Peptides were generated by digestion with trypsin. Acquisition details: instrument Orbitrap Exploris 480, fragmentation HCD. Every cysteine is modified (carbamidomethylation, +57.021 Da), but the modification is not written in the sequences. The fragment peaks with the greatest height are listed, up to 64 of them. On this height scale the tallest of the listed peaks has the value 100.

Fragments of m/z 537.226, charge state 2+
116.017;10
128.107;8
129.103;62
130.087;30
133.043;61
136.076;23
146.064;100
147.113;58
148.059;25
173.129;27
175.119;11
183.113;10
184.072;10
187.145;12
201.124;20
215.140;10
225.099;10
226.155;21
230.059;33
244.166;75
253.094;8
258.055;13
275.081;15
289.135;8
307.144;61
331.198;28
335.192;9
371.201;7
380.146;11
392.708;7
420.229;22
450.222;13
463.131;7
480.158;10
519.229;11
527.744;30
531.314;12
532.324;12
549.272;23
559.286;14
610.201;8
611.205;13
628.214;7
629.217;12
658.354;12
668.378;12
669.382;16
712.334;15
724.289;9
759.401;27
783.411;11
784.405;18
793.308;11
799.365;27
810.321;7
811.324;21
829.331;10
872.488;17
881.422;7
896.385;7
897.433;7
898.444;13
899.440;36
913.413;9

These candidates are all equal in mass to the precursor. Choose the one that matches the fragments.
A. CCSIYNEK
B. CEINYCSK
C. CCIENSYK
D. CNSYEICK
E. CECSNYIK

D, namely CNSYEICK.

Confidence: 99%
Matched peaks: y1-H2O 129.10, a1 133.04, y2 307.14, y1 147.11, y1-NH3 130.09, y6 799.37, immonium Y 136.08, y4 549.27, y3 420.23, b2 275.08, y5 712.33, b2-NH3 258.06, int. SYE 380.15, y7 913.41, y2-H2O 289.14, y7-NH3 896.39
Probably mixed in: VTLTVTSHSK/2 at m/z 536.80, with b2 201.12, y5 559.29, y6 658.35, y7 759.40, y8 872.49